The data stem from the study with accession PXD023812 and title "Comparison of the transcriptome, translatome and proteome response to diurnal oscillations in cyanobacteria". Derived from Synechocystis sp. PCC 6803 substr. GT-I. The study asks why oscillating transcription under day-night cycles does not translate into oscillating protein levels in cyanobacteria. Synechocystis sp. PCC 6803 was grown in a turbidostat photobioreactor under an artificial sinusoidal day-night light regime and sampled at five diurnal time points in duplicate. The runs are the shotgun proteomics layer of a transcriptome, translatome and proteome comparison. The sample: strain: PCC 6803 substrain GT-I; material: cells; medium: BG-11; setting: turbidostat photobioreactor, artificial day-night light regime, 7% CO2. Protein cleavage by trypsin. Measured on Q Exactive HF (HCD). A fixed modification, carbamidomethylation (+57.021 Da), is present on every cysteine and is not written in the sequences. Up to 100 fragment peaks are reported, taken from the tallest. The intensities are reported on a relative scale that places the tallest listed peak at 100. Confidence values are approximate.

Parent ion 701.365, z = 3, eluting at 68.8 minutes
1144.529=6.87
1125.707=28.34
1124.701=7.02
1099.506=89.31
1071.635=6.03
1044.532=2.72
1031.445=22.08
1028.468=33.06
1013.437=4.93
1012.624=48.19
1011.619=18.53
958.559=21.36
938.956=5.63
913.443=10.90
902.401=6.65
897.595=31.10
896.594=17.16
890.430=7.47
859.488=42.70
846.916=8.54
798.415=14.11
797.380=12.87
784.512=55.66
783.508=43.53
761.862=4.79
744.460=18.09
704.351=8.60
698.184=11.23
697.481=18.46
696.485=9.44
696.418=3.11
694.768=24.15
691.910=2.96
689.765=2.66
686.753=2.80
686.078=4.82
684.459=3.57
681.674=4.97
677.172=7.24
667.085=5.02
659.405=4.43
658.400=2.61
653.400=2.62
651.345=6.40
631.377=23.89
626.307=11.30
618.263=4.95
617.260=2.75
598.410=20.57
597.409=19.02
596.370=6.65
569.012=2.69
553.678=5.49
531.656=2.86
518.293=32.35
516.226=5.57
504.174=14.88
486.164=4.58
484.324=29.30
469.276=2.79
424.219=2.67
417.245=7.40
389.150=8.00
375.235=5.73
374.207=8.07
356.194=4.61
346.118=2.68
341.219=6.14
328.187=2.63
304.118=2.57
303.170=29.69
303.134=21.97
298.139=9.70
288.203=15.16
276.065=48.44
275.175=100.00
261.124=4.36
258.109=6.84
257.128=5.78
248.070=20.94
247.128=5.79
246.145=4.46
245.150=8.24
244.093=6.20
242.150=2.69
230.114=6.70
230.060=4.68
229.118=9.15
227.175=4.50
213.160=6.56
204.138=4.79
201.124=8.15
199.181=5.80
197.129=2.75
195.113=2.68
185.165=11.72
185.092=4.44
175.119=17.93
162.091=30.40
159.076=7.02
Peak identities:
175.119,y1 +R
288.203,y2 +L
417.245,y3 +E
518.293,y4 +T
631.377,y5 +L
744.460,y6 +L
859.488,y7 +D
958.559,y8 +V
1071.635,y9 +L
213.160,b2 +VL
341.219,b3 +Q
902.401,b8
1031.445,b9 +E
1144.529,b10 +L
1013.437,b9-H2O
185.165,a2
Top candidate: VLQSECGQELVDLLTELR (confident, 99%)
Matched intensity: 19%
Backbone bonds with an ion: 12 of 17
Protein: Phosphoenolpyruvate carboxylase (ppc, P74299)
Location: 43-60
Organism: Synechocystis sp.
Residues whose order the peaks leave open: V1-L2, S4-Q8